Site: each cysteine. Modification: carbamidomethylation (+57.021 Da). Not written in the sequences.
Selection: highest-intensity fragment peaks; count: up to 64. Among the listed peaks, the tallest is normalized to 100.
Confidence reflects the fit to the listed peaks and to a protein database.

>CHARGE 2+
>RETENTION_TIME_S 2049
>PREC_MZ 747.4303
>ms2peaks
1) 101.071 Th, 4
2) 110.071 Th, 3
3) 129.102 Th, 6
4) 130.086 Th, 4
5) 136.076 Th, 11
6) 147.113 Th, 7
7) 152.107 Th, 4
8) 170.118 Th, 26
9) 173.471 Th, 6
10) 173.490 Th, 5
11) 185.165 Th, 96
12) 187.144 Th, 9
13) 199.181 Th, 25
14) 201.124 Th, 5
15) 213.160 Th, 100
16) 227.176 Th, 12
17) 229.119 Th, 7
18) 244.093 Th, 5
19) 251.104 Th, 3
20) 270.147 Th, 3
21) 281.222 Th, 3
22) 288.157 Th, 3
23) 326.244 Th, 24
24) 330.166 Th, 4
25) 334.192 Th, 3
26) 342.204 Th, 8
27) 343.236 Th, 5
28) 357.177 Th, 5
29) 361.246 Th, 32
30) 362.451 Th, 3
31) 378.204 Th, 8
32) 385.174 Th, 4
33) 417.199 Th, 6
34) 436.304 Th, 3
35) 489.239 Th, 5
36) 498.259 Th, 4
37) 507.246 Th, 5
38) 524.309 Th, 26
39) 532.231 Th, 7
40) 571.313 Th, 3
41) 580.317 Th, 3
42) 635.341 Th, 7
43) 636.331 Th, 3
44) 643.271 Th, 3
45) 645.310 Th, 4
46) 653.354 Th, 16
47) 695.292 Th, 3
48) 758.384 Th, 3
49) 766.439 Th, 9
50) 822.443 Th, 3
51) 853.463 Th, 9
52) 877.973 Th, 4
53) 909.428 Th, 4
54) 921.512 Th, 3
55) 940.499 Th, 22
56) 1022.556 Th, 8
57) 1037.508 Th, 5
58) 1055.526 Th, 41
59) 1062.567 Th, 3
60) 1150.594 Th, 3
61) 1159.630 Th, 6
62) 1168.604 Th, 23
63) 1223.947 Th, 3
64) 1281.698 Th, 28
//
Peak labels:
129.102	y1-H2O
130.086	y1-NH3
136.076	Y immonium
147.113	y1
185.165	a2
199.181	int(LL-CO)
201.124	int(SL)
213.160	b2
227.176	int(LL)
229.119	int(LD)
270.147	int(SSL-H2O)
288.157	int(SSL)
326.244	b3
330.166	int(SLE)
342.204	int(LLD)
343.236	y2-H2O
361.246	y2
378.204	int(YK(+86.04))
417.199	int(SSLE)
507.246	int(EYK(+86.04))
524.309	y3
635.341	y4-H2O
636.331	y4-NH3
653.354	y4
766.439	y5
853.463	y6
940.499	y7
1037.508	y8-H2O
1055.526	y8
1150.594	y9-H2O
1168.604	y9
1281.698	y10
Possible sequences: {"IVLLDSSLEYK(+86.04)K": 0.90}
PTMs: hydroxyisobutyrylation on K11 | Theoretical neutral mass: 1492.8389 Da | Mass error: +4.8 ppm | Backbone bonds with an ion: 10 of 11 | Taxon: Mus musculus

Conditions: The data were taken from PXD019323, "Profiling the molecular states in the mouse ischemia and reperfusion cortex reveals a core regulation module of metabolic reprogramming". Derived from Mus musculus. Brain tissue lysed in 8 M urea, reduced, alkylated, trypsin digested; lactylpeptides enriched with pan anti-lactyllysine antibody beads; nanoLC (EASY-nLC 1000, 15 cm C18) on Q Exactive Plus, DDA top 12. The proteins had been digested by trypsin. The spectra come from Q Exactive Plus, and fragmentation was by HCD.